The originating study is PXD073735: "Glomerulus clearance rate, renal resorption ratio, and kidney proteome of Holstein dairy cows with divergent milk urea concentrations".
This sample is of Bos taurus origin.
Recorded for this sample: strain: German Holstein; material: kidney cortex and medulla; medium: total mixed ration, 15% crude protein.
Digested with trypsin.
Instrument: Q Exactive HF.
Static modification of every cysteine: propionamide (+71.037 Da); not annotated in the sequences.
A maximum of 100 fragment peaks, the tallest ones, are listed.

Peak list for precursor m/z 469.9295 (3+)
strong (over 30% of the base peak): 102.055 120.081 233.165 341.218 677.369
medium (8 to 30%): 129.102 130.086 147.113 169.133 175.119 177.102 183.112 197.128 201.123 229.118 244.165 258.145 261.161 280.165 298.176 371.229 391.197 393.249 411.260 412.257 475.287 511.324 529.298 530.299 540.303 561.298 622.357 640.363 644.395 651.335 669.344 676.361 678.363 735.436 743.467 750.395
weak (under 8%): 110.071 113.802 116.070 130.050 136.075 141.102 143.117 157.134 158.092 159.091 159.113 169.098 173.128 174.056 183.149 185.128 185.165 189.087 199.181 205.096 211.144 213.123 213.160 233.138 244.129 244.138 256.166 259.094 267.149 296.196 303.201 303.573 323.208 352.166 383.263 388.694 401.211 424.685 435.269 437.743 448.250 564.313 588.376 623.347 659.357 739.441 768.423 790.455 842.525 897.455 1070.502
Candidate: PLSIEEVEVAPPK
Assignment confidence: confident, 99%
Other candidates: none in contention
Modified residues: none; Monoisotopic mass: 1406.7657 Da; Matched intensity: 37%; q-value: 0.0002; Observed mass: 1406.767 Da; Order not fixed by the main ion series: P1-L2
Labelled peaks: 147.113 y1, 244.165 y2, 341.218 y3, 412.257 y4, 511.324 y5, 256.166 y5^2, 640.363 y6, 739.441 y7, 211.144 b2, 298.176 b3, 411.260 b4, 540.303 b5, 669.344 b6, 897.455 b8, 129.102 y1-H2O, 130.086 y1-NH3, 323.208 y3-H2O, 622.357 y6-H2O, 280.165 b3-H2O, 393.249 b4-H2O, 651.335 b6-H2O, 183.149 a2, 383.263 a4, 102.055 immonium E